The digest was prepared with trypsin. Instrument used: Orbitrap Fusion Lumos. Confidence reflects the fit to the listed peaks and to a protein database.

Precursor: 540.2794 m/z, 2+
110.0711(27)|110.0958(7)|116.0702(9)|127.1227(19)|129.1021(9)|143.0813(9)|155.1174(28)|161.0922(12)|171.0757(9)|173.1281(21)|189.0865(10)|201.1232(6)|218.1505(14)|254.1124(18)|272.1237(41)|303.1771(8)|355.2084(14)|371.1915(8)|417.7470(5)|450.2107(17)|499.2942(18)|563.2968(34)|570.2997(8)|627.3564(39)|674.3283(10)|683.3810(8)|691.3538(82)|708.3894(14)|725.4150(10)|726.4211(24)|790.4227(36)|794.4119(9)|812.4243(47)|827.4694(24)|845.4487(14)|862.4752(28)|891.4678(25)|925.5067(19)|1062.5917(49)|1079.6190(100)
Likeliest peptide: STTVQLM[Oxidation]QR [firm]
PTMs: oxidation on M7
Calculated monoisotopic mass: 1078.5441 Da
Precursor mass error: +0.1 ppm
Bond coverage: 6 of 8
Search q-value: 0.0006
Precursor neutral mass: 1078.544 Da
Stretches of unproven order: S1-T2, Q8-R9
Peak assignments: a2 (161.09); b2-H2O (171.08); b2 (189.09); b3-H2O (272.12); y2 (303.18); b4-H2O (371.19); y3 (450.21); y4-CH4SO (499.29); y4 (563.30); y5-CH4SO (627.36); y5-NH3 (674.33); y5 (691.35); y6-CH4SO (726.42); y6 (790.42); y7-CH4SO (827.47); y7 (891.47)